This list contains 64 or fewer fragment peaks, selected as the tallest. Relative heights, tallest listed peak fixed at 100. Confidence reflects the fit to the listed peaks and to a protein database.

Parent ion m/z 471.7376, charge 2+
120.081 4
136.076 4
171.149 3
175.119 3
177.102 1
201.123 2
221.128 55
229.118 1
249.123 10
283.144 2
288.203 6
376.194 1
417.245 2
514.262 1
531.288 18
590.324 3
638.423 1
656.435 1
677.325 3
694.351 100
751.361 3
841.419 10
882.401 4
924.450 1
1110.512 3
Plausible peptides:
  TFYNELR 99%
Mods: none | Elemental formula: C43H63N11O13 | Calculated mass: 941.4607 Da | Precursor error: -0.0 ppm | Intensity explained: 89% | Backbone bonds with an ion: 6 of 6 | Measured neutral mass: 941.461 Da | Cleavage: one end was not made by the enzyme | Order not fixed by the main ion series: none
Peak assignments:
694.35  y5+
221.13  a2+
531.29  y4+
249.12  b2+
841.42  y6+
288.20  y2+
136.08  immonium Y
120.08  immonium F
175.12  y1+
677.33  y5-NH3+
417.25  y3+
514.26  y4-NH3+

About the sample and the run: Organism(s): Mus musculus. The study identifies proteins interacting with the coinhibitory receptor PD-1 in primary mouse CD4+ effector T cells by affinity purification of endogenously Twin-Strep-tagged PD-1 followed by mass spectrometry. Cells from PD-1-OST knock-in mice and from wild-type control mice were left unstimulated or treated with pervanadate for 2, 5 or 15 min, in three independent biological replicates. Recorded for this sample: material: CD4+ effector T cells; extract: Strep-Tactin affinity purification of PD-1 complexes. The protease used was trypsin. Instrument of acquisition: Orbitrap Fusion Lumos. Fragment m/z values are singly charged equivalents where a charge could be assigned, and as recorded otherwise.